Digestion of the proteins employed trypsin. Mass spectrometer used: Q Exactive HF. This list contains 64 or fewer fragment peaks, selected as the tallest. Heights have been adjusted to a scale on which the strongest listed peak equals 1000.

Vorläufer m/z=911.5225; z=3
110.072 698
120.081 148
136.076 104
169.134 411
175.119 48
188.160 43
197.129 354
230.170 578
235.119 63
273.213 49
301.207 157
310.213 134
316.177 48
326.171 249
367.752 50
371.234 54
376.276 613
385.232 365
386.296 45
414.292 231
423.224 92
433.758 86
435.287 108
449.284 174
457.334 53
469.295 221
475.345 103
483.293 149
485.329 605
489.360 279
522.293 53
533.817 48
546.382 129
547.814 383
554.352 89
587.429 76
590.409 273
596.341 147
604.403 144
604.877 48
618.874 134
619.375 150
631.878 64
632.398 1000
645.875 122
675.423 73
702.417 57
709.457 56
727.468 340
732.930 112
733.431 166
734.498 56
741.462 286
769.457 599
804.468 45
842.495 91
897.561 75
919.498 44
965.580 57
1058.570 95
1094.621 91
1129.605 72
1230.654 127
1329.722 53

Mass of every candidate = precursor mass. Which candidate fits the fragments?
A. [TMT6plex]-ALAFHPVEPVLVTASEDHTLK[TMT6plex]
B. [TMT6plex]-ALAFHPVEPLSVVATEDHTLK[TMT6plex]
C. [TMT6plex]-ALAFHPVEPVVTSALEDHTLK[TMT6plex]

A, that is, [TMT6plex]-ALAFHPVEPVLVTASEDHTLK[TMT6plex].

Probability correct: 99%
Fragment assignments: 110.072: immonium H, 120.081: immonium F, 169.134: internal-PV-CO, 197.129: internal-PV, 230.170: whole tag, 235.119: internal-HP, 273.213: a1, 301.207: b1, 310.213: internal-PVL, 326.171: internal-PVE, 376.276: y1, 385.232: b5^2+, 386.296: a2, 414.292: b2, 423.224: internal-PVEP, 433.758: b6^2+, 457.334: a3, 483.293: b7^2+, 485.329: b3, 489.360: y2, 522.293: internal-PVEPV, 547.814: b8^2+, 590.409: y3, 596.341: b9^2+, 604.403: a4, 632.398: b4, 645.875: b10^2+, 702.417: b11^2+, 709.457: y4-H2O, 727.468: y4, 741.462: a5, 769.457: b5, 842.495: y5, 965.580: b7, 1058.570: y7, 1094.621: b8, 1129.605: y8, 1230.654: y9, 1329.722: y10